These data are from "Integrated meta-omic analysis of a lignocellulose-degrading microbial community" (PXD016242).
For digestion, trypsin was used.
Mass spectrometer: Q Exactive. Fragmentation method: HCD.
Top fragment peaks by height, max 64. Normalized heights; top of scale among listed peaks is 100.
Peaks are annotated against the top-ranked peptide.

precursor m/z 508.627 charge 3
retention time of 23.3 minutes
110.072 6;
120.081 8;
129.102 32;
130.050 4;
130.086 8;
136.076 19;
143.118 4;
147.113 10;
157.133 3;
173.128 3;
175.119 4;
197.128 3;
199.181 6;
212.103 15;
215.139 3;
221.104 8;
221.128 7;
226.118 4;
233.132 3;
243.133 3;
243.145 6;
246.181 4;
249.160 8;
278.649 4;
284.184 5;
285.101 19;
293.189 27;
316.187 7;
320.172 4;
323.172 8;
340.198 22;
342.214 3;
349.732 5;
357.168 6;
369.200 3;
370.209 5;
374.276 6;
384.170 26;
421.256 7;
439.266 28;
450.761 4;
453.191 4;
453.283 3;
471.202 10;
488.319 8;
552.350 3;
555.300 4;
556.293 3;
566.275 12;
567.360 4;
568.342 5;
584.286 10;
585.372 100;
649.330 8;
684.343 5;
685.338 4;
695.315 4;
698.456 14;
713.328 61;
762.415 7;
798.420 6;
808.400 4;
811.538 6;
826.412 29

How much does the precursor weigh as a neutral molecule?
It is 1522.859 Da, since (m/z − 1.00728) × 3 gives that value.

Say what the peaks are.
- 147.113: y1
- 246.181: y2
- 374.276: y3
- 488.319: y4
- 585.372: y5
- 293.189: y5²⁺
- 698.456: y6
- 349.732: y6²⁺
- 811.538: y7
- 285.101: b2
- 384.170: b3
- 471.202: b4
- 584.286: b5
- 713.328: b6
- 357.168: b6²⁺
- 826.412: b7
- 129.102: y1-H2O
- 130.086: y1-NH3
- 568.342: y5-NH3
- 221.104: b2-CH4SO
- 320.172: b3-CH4SO
- 453.191: b4-H2O
- 566.275: b5-H2O
- 649.330: b6-CH4SO
- 695.315: b6-H2O
- 762.415: b7-CH4SO
- 808.400: b7-H2O
- 556.293: a5
- 685.338: a6
- 798.420: a7
- 212.103: int(PN)
- 215.139: int(IE-CO)
- 243.133: int(IE)
- 243.145: int(NK)
- 340.198: int(PNK)
- 342.214: int(NKV)
- 439.266: int(PNKV)
- 453.283: int(LPNK)
- 110.072: H immonium

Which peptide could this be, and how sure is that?
M[Oxidation]HVSIEILPNKVK
How sure: near certain
Alternatives: none

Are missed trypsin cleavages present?
The chain stayed uncut after K11, which makes 1.

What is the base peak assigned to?
The m/z 585.372 peak is y5, meaning the last 5 residues (PNKVK), charge 1+.

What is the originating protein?
3-phosphoshikimate 1-carboxyvinyltransferase (aroA, A3DGD9, Acetivibrio thermocellus), residues 57 to 69.